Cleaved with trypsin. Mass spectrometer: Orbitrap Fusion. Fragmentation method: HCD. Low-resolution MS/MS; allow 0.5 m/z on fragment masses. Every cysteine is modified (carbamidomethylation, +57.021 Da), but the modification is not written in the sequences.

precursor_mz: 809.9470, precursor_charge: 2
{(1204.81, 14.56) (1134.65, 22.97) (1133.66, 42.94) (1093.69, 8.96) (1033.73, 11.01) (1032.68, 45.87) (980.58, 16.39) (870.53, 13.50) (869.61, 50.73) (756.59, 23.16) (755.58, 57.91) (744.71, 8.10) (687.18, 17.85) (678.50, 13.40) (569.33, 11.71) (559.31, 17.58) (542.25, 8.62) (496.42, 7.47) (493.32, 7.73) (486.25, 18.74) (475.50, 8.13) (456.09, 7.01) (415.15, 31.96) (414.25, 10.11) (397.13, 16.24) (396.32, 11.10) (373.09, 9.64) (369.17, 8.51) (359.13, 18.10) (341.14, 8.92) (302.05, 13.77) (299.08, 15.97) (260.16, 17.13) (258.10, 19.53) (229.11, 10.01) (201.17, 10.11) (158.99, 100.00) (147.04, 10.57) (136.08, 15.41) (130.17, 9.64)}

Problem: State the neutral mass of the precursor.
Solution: With 1.00728 as the proton mass, (m/z − 1.00728) × 2 = 1617.879 Da.

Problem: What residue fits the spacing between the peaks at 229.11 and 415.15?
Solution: The gap is 186.04, which matches tryptophan (W), residue mass 186.08.

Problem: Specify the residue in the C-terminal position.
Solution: K (lysine).

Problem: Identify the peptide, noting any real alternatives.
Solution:
- LDWATYNPVSLVLK (99%)

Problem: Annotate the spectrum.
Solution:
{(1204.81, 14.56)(y11) (1134.65, 22.97)(y10+i) (1133.66, 42.94)(y10) (1093.69, 8.96)(unassigned) (1033.73, 11.01)(y9+i) (1032.68, 45.87)(y9) (980.58, 16.39)(unassigned) (870.53, 13.50)(y8+i) (869.61, 50.73)(y8) (756.59, 23.16)(y7+i) (755.58, 57.91)(y7) (744.71, 8.10)(unassigned) (687.18, 17.85)(unassigned) (678.50, 13.40)(unassigned) (569.33, 11.71)(b5-H2O) (559.31, 17.58)(y5 or a5) (542.25, 8.62)(y5-NH3) (496.42, 7.47)(unassigned) (493.32, 7.73)(unassigned) (486.25, 18.74)(b4) (475.50, 8.13)(unassigned) (456.09, 7.01)(unassigned) (415.15, 31.96)(b3) (414.25, 10.11)(unassigned) (397.13, 16.24)(b3-H2O) (396.32, 11.10)(unassigned) (373.09, 9.64)(unassigned) (369.17, 8.51)(unassigned) (359.13, 18.10)(y3) (341.14, 8.92)(y3-H2O) (302.05, 13.77)(unassigned) (299.08, 15.97)(unassigned) (260.16, 17.13)(y2) (258.10, 19.53)(unassigned) (229.11, 10.01)(b2) (201.17, 10.11)(a2) (158.99, 100.00)(imm W) (147.04, 10.57)(y1) (136.08, 15.41)(imm Y) (130.17, 9.64)(y1-NH3)}